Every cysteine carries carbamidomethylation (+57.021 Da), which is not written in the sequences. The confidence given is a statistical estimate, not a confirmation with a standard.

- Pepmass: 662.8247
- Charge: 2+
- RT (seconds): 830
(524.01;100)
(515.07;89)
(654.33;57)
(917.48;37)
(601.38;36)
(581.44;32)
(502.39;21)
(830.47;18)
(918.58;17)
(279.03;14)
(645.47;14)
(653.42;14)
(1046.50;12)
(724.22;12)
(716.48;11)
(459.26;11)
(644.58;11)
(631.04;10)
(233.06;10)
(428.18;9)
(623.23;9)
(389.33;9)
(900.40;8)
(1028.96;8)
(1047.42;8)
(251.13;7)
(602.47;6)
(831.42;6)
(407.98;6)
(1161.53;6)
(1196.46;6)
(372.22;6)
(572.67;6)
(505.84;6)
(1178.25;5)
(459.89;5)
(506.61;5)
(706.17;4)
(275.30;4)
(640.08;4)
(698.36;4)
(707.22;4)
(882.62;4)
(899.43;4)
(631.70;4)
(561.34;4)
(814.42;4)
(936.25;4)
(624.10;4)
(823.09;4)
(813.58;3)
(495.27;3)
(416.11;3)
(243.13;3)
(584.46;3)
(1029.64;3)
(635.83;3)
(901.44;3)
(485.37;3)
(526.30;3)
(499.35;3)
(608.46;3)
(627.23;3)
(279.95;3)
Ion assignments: 275.30: y2 +KK, 389.33: y3 +N, 502.39: y4 +L, 601.38: y5 +V, 716.48: y6 +D, 830.47: y7 +N, 917.48: y8 +S, 459.26: y8++, 1046.50: y9 +E, 524.01: y9++, 581.44: y10++ +D, 279.03: b2 +YD, 407.98: b3 +E, 495.27: b4 +S, 724.22: b6 +ND, 936.25: b8 +VL, 372.22: y3-NH3, 485.37: y4-NH3, 698.36: y6-H2O, 899.43: y8-H2O, 900.40: y8-NH3, 706.17: b6-H2O, 251.13: a2, 602.47: y5 isotope, 831.42: y7 isotope, 901.44: y8-NH3 isotope, 918.58: y8 isotope, 1047.42: y9 isotope
Shortlist:
1) YDESNDVLNKK | high
Bond coverage: 9 of 10 | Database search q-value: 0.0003 | Neutral mass: 1323.635 Da | Residues whose order the peaks leave open: none

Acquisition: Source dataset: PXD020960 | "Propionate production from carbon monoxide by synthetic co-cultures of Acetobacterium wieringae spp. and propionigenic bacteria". Species listed for the study: Acetobacterium wieringae and Anaerotignum neopropionicum DSM 3847. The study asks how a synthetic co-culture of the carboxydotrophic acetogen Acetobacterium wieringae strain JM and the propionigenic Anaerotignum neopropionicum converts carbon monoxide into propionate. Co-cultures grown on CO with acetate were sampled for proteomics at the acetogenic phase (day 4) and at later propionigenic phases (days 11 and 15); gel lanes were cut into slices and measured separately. Recorded for this sample: strain: Acetobacterium wieringae strain JM + Anaerotignum neopropionicum DSM 3847; material: cell pellet; treatment: carbon monoxide with 20 mM acetate; medium: basal medium with 1 mM formate, 0.1 g/L yeast extract, 20 mM acetate, CO/N2/CO2 (50:30:20) headspace; time: day 4; extract: SDS lysate, in-gel trypsin digest; fraction: gel slice 1. The digesting enzyme was trypsin. Measured on LTQ Orbitrap (CID). Fragment masses are of low resolution, good to about 0.5 m/z.